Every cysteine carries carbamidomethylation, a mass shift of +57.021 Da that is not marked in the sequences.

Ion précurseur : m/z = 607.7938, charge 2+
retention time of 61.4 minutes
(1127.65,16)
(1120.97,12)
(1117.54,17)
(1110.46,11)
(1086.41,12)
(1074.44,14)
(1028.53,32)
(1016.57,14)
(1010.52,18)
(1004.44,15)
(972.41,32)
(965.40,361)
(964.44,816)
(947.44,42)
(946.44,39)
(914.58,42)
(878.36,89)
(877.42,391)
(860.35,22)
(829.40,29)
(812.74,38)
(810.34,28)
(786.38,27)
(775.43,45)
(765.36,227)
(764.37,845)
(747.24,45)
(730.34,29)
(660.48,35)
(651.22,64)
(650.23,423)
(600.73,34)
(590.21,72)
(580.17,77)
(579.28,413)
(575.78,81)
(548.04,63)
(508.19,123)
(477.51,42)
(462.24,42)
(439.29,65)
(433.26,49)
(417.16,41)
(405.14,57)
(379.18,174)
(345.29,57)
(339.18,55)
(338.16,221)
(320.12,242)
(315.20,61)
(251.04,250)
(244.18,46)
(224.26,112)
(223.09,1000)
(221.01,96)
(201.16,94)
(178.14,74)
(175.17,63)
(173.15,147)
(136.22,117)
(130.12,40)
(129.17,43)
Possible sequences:
1) SYSLNAAEGFR (secure, 99%)
Chemical formula: C53H79N15O18
Theoretical neutral mass: 1213.5728 Da
Error: +0.2 ppm
From protein: Glutamate receptor (si:ch211-251b21.1, B8JLR6)
Residues: 291-301
Protein's organism: Danio rerio
Cleavage: one end was not made by the enzyme
Peak annotations: 136.22: immonium Y | 175.17: y1 | 223.09: a2 | 251.04: b2 | 320.12: b3-H2O | 338.16: b3 | 379.18: y3 | 433.26: b4-H2O | 439.29: y8++ | 508.19: y4 | 579.28: y5 | 580.17: y5 iso1 | 650.23: y6 | 651.22: y6 iso1 | 747.24: y7-NH3 | 764.37: y7 | 765.36: y7 iso1 | 860.35: y8-NH3 | 877.42: y8 | 878.36: y8 iso1 | 946.44: y9-H2O | 947.44: y9-NH3 | 964.44: y9 | 965.40: y9 iso1 | 1110.46: y10-NH3

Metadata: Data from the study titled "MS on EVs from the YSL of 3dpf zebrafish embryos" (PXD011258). The specimen is from Danio rerio. Conditions of this sample: material: extracellular vesicles. Proteolysis was carried out with trypsin. Recorded with HCD fragmentation (instrument: LTQ Orbitrap). Fragments were measured at unit resolution, so match them within 0.5 m/z.